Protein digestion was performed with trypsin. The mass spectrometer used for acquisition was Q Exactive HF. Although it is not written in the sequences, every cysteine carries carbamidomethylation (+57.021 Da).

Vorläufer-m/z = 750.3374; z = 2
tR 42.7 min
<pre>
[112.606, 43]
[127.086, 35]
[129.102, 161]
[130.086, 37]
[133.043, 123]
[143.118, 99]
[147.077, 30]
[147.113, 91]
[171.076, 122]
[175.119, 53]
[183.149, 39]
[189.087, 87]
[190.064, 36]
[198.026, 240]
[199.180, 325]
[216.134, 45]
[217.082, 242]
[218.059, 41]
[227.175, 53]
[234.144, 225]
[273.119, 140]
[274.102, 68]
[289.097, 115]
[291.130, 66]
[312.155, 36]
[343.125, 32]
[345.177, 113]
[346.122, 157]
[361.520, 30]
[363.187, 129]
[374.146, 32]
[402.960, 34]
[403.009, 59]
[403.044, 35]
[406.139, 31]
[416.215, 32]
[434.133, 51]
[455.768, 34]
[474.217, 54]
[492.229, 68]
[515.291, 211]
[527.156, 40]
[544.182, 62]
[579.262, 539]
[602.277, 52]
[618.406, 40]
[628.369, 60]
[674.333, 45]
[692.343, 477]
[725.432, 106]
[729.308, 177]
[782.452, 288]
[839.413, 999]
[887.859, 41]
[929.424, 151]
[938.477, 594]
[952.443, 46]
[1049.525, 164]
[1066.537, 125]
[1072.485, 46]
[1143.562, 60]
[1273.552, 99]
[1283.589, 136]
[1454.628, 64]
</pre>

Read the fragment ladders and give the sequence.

The neutral mass is 1498.660 Da for the 2+ precursor at m/z 750.3374.

Series: y; read from: C-terminus; start: water plus a proton (19.018):
y1 147.113: +128.095 = K
y2 234.144: +87.031 = S
y3 363.187: +129.043 = E
y4 492.229: +129.042 = E
y5 579.262: +87.033 = S
y6 692.343: +113.081 = L/I
y7 839.413: +147.070 = F
y8 938.477: +99.064 = V
y9 1066.537: +128.060 = Q
y11 1283.589: +217.052 = a gap that could be C(+57.02) + G
Difference between MH+ and the last y ion: 216.08 = a gap that could be D + T, or E + S

b-ion ladder, read starting at the N-terminus, from a single proton (1.007):
b2 217.082: +216.075 = a gap that could be D + T, or E + S
b3 274.102: +57.020 = G
b4 434.133: +160.031 = C(+57.02)

What the steps support is [216.075 Da]GCQVFLSEESK; they leave the rest open. Each L may be isoleucine.

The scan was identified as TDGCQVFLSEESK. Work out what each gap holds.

- TD: calculated 216.075, observed 216.075
Calculated mass 1498.661 Da; observed 1498.660 Da.

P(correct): 99%
Peak identities: 129.102 is y1-H2O+, 130.086 is y1-NH3+, 133.043 is immonium C(cam), 147.113 is y1+, 189.087 is a2+, 190.064 is int GC-CO, 216.134 is y2-H2O+, 217.082 is b2+, 218.059 is int GC, 234.144 is y2+, 274.102 is b3+, 289.097 is int CQ, 345.177 is y3-H2O+, 346.122 is int SEE, 363.187 is y3+, 406.139 is a4+, 434.133 is b4+, 474.217 is y4-H2O+, 492.229 is y4+, 544.182 is b5-H2O+, 579.262 is y5+, 674.333 is y6-H2O+, 692.343 is y6+, 839.413 is y7+, 938.477 is y8+, 1066.537 is y9+, 1283.589 is y11+